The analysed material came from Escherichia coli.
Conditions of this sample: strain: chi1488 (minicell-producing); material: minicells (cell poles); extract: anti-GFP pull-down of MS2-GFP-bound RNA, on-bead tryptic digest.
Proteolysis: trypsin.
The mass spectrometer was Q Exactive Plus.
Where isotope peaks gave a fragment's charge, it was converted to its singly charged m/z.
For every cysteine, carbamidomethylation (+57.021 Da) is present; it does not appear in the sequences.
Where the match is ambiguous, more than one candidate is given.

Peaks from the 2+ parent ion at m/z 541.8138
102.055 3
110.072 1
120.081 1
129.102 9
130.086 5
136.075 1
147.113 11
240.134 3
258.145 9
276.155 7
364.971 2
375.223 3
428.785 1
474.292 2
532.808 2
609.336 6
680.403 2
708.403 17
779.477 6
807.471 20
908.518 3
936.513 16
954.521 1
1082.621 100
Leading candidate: [Gln->pyro-Glu]-QDRLIVVEK
Certainty: confident
Could also be: none found
PTMs: cyclisation to pyroglutamate on the N-terminus
Formula: C48H83N13O15
Theoretical neutral mass: 1081.6132 Da
Species: Escherichia coli
Observed mass: 1081.613 Da
Peak identities:
102.055 imm(E)
129.102 y1-18
130.086 y1-17
147.113 y1
258.145 y2-18
276.155 y2
375.223 y3
428.785 y7^2+
474.292 y4
532.808 precursor-18^2+
609.336 b5
680.403 a6
708.403 b6
779.477 a7
807.471 b7
908.518 a8
936.513 b8
1082.621 precursor